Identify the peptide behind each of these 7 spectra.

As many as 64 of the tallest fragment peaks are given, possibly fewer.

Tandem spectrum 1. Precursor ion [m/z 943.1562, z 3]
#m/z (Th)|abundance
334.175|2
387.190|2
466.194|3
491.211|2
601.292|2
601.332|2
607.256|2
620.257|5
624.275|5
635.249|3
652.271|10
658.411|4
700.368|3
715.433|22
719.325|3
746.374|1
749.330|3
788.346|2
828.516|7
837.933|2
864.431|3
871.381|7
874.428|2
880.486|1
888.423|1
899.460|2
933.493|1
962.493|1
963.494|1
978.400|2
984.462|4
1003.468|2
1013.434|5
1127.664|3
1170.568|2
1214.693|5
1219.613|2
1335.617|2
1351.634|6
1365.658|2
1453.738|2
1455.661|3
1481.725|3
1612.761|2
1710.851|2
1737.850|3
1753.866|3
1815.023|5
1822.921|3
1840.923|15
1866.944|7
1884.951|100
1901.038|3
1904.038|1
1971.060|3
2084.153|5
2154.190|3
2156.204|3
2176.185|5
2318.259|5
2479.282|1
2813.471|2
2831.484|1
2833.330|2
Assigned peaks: 658.411: y6, 715.433: y7 +G, 828.516: y8 +I, 1127.664: y11 +GEL, 1214.693: y12 +S, 1815.023: y17, 2176.185: y20 +PTY, 466.194: b4, 652.271: b5 +W, 749.330: b6 +P, 1013.434: b8 +TY, 1351.634: b11 +PQL, 635.249: b5-NH3, 624.275: a5, 387.190: int(SGEL), 601.332: int(PQLYV), 700.368: int(PTYPQL)
Candidate sequences:
1) TYSNWPTYPQLYVSGELIGGLDIIK	90%
Chemical formula: C133H199N29O39
Cleavages seen: 10 of 24

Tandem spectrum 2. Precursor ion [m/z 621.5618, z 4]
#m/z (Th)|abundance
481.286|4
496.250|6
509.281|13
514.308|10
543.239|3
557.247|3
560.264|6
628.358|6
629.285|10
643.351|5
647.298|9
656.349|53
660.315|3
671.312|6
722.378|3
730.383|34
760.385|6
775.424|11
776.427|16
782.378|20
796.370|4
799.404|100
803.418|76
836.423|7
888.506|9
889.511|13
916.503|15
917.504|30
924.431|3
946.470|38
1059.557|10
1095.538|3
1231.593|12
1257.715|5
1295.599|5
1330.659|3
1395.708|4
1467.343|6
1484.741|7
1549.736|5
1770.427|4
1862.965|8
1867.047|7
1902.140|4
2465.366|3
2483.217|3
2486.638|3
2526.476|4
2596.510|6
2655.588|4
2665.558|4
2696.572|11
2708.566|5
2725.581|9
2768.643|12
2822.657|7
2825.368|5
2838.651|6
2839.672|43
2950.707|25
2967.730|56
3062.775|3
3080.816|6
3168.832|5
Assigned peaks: 496.250: y4, 796.370: y6 +HY, 924.431: y7 +Q, 1231.593: y10 +HGL, 1330.659: y11 +V, 722.378: b7, 836.423: b8 +N, 1484.741: y13-CH4SO, 2483.217: prec
Candidate sequences:
1) HIVIDGSNVAM(ox)VHGLQHYFSSR	90%
Chemical formula: C109H167N33O32S
Cleavages seen: 7 of 21

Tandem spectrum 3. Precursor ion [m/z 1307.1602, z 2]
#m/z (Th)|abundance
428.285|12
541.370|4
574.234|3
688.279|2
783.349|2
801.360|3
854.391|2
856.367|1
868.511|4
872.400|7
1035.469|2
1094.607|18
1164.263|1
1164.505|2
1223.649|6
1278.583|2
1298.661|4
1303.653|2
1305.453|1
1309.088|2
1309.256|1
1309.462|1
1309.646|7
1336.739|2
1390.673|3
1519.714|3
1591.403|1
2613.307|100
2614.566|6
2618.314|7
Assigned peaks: 428.285: y4, 541.370: y5 +I, 868.511: y8 +PTE, 1094.607: y10 +PE, 1223.649: y11 +E, 1336.739: y12 +L, 574.234: b5, 688.279: b6 +N, 801.360: b7 +L, 872.400: b8 +A, 1035.469: b9 +Y, 1164.505: b10 +E, 1390.673: b12 +IL, 1519.714: b13 +E, 783.349: b7-H2O, 854.391: b8-H2O, 1298.661: prec-NH3²⁺, 2613.307: prec
Candidate sequences:
1) ETEDVNLAYEILEPEPTEIPALK	99%
Chemical formula: C117H185N25O42
Cleavages seen: 12 of 22

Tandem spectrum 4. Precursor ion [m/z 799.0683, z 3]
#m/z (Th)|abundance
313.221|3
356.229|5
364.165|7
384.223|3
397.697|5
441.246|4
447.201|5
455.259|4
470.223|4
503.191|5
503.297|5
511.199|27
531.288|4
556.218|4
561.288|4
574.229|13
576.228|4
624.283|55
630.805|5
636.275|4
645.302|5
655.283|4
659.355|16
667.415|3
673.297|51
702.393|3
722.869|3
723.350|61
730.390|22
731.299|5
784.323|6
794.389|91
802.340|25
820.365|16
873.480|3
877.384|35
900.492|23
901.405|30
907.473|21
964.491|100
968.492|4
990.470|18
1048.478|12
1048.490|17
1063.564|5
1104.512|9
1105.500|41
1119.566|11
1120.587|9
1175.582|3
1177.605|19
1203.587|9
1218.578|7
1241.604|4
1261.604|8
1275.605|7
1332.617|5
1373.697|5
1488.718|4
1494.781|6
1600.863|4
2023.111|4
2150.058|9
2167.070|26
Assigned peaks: 364.165: y3 +GC(cam)K, 511.199: y4 +M(ox), 624.283: y5 +I, 723.350: y6 +V, 794.389: y7 +A, 397.697: y7²⁺, 907.473: y8 +L, 964.491: y9 +G, 1063.564: y10 +V, 1120.587: y11 +G, 1177.605: y12 +G, 1494.781: y15 +FGL, 2167.070: y22, 470.223: b5, 731.299: b7 +TC(cam), 802.340: b8 +A, 901.405: b9 +V, 1048.478: b10 +F, 1105.500: b11 +G, 1218.578: b12 +L, 1275.605: b13 +G, 1332.617: b14 +G, 1488.718: b16 +VG, 447.201: y4-CH4SO, 659.355: y6-CH4SO, 730.390: y7-CH4SO, 900.492: y9-CH4SO, 2150.058: y22-NH3, 784.323: b8-H2O, 503.191: int(PGSTC(cam)), 574.229: int(PGSTC(cam)A)
Candidate sequences:
1) VEPGSTC(cam)AVFGLGGVGLAVIM(ox)GC(cam)K	99%
Chemical formula: C103H171N27O32S3
Cleavages seen: 17 of 23

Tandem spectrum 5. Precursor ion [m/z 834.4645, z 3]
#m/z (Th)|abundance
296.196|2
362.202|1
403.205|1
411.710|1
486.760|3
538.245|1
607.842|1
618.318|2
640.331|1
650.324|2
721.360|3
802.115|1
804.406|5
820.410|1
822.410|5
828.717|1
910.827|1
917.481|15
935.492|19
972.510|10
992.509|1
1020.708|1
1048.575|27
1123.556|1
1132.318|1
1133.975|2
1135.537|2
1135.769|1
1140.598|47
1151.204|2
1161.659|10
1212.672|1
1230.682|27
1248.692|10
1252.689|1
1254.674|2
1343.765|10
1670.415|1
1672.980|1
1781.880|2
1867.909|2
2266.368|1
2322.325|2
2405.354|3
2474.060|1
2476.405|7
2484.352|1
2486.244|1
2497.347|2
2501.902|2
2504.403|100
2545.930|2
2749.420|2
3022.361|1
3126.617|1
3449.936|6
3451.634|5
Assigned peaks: 362.202: y3 +QSK, 618.318: y5 +QQ, 972.510: y9, 486.760: y9²⁺, 1140.598: y11 +PA, 650.324: b6, 721.360: b7 +A, 822.410: b8 +T, 411.710: b8²⁺, 935.492: b9 +L, 1048.575: b10 +L, 1161.659: b11 +L, 1248.692: b12 +S, 917.481: b9-H2O, 1230.682: b12-H2O, 1343.765: b13-H2O
Candidate sequences:
1) HAAQELATLLLSLPAPASVQQQSK	99%
Chemical formula: C110H185N31O35
Cleavages seen: 11 of 23

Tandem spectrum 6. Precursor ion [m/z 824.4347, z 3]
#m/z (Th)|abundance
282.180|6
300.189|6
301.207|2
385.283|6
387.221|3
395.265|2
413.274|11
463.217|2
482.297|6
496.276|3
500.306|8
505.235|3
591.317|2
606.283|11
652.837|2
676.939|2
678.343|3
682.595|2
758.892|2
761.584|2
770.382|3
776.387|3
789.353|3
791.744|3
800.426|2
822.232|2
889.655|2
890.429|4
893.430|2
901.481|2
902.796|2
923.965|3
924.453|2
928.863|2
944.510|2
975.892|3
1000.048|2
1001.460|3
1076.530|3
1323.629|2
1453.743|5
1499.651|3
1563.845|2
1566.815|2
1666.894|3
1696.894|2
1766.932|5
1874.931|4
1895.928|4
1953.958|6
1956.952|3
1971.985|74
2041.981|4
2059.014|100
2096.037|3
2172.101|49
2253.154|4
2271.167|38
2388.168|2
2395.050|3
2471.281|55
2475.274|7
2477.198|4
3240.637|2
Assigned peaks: 505.235: y5, 606.283: y6 +T, 776.387: y8 +AV, 890.429: y9 +N, 1076.530: y11 +SV, 1874.931: y18, 1971.985: y19 +P, 2059.014: y20 +S, 2172.101: y21 +I, 2271.167: y22 +V, 300.189: b3 +VTV, 413.274: b4 +I, 500.306: b5 +S, 1766.932: b17, 1953.958: y19-H2O, 2041.981: y20-NH3, 2253.154: y22-H2O, 282.180: b3-H2O, 395.265: b4-H2O, 482.297: b5-H2O, 1563.845: b15-H2O, 2471.281: prec
Candidate sequences:
1) VTVISPGYIHTNLSVNAVTADGSR	90%
Chemical formula: C107H175N31O36
Cleavages seen: 11 of 23

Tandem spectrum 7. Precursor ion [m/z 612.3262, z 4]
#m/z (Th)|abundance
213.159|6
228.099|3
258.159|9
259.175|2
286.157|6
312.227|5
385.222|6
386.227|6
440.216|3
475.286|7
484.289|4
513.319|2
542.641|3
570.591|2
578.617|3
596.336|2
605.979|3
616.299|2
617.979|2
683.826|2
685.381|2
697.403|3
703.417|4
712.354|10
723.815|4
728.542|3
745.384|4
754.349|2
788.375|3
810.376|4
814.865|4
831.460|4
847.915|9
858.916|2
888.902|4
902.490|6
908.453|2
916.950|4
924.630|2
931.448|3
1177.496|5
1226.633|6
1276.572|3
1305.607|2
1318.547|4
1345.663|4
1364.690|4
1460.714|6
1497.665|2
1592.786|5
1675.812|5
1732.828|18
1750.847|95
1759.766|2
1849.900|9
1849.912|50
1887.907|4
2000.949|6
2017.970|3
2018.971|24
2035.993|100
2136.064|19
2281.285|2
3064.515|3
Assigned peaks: 475.286: y5, 831.460: y8 +EQV, 902.490: y9 +A, 1364.690: y13, 1592.786: y15 +NN, 1750.847: y17 +GT, 1849.912: y18 +V, 2035.993: y19 +W, 712.354: y20³⁺ +V, 745.384: y21³⁺ +V, 213.159: b2 +IV, 312.227: b3 +V, 685.381: y7-NH3, 1460.714: y14-H2O, 788.375: y15-NH3²⁺, 1675.812: y16-H2O, 1732.828: y17-H2O, 916.950: y18-NH3²⁺, 2017.970: y19-H2O, 2018.971: y19-NH3, 258.159: int(VW-CO), 286.157: int(VW), 385.222: int(VVW), 484.289: int(VVVW)
Candidate sequences:
1) IVVVWVGTNNHSHTAEQVTGGIK	90%
Chemical formula: C108H172N32O33
Cleavages seen: 10 of 22

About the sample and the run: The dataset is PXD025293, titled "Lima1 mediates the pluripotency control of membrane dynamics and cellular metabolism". Sample from Mus musculus. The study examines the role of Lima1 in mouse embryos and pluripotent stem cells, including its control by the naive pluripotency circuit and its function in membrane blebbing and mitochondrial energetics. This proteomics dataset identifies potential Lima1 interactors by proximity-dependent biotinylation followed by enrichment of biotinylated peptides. The enzyme used for digestion was trypsin. The instrument was timsTOF Pro. Multiply charged fragments may be listed at their singly charged m/z, since the data were charge-deconvoluted.